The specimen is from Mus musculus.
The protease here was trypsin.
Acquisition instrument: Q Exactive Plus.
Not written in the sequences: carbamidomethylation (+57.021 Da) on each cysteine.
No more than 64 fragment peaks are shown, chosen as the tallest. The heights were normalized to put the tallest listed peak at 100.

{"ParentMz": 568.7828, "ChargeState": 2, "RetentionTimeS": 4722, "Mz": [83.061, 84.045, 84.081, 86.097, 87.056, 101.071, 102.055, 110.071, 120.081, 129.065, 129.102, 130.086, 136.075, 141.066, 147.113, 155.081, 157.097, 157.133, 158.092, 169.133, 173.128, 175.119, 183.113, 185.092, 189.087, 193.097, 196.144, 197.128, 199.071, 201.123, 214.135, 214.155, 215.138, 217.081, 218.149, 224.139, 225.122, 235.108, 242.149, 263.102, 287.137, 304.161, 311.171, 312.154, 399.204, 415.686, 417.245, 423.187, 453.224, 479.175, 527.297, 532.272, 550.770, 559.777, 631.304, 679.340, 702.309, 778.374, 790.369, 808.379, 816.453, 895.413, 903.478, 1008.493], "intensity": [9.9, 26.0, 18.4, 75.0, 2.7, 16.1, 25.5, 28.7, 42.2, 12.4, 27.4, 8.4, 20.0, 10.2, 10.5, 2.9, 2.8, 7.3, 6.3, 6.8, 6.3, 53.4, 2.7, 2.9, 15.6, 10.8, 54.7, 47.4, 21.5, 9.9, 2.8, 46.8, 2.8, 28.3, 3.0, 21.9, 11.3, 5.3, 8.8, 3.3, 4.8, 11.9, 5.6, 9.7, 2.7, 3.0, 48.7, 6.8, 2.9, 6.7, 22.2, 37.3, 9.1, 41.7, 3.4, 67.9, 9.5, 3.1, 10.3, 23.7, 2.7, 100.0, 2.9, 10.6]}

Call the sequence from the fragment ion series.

The precursor's neutral mass is 1135.551 Da, given m/z 568.7828 and charge 2+.

The y series is read from the C-terminus and starts from water plus a proton (19.018):
y1 175.119: +156.101 = R
y2 304.161: +129.042 = E
y3 417.245: +113.084 = L/I
y4 532.272: +115.027 = D
y5 679.340: +147.068 = F
y6 808.379: +129.039 = E
y7 895.413: +87.034 = S
y8 1008.493: +113.080 = L/I
Last y -> MH+ (whole peptide): 128.07 = Q

For the matched peptide, QLSEFDIER, the calculated mass is 1135.551 Da. Caveat: nothing in these steps tells L from I.

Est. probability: 99%
Fragment assignments: [(175.119, "y1 +R"), (304.161, "y2 +E"), (417.245, "y3 +I"), (532.272, "y4 +D"), (679.340, "y5 +F"), (808.379, "y6 +E"), (895.413, "y7 +S"), (1008.493, "y8 +L"), (242.149, "b2 +QL"), (158.092, "y1-NH3"), (287.137, "y2-NH3"), (790.369, "y6-H2O"), (224.139, "b2-H2O"), (225.122, "b2-NH3"), (311.171, "b3-H2O"), (312.154, "b3-NH3"), (702.309, "b6-H2O"), (101.071, "a1"), (214.155, "a2"), (559.777, "p-H2O++"), (173.128, "int(LS-CO)"), (183.113, "int(LS-H2O)"), (189.087, "int(SE-CO)"), (199.071, "int(SE-H2O)"), (201.123, "int(LS)"), (217.081, "int(SE)"), (235.108, "int(FD-CO)"), (263.102, "int(FD)"), (479.175, "int(SEFD)"), (84.045, "Imm-E-H2O"), (86.097, "Imm-L/I"), (102.055, "Imm-E"), (120.081, "Imm-F")]